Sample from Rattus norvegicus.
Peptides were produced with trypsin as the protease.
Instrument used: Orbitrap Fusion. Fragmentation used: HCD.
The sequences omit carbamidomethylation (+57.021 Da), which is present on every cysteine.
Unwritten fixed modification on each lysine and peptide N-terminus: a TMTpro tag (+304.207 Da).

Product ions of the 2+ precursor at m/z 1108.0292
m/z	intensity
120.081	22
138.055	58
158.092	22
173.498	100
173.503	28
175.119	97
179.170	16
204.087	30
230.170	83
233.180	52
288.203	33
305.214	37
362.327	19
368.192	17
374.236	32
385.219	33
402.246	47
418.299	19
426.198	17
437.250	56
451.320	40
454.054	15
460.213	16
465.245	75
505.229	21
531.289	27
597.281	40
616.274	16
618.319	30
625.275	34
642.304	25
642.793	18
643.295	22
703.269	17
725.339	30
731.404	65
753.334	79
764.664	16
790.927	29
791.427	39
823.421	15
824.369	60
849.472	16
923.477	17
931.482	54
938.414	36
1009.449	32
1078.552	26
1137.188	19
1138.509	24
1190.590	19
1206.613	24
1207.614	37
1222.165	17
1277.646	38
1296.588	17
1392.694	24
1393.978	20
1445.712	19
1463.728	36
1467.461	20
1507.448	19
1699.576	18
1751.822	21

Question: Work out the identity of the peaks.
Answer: imm F at 120.081, y1-NH3 at 158.092, y1 at 175.119, y2 at 288.203, whole tag at 305.214, y3-NH3 at 385.219, y3 at 402.246, a1 at 437.250, b1 at 465.245, y4 at 531.289, a2 at 597.281, y5 at 618.319, b2 at 625.275, a3 at 725.339, y6 at 731.404, b3 at 753.334, b4 at 824.369, y8 at 931.482, b5 at 938.414, b6 at 1009.449, y9 at 1078.552, y10 at 1206.613, y11 at 1277.646, y13-NH3 at 1445.712

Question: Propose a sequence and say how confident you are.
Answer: CCQANAQFAEISENLR
How sure: very strong
Close rivals: none

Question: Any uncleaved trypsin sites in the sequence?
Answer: No missed sites.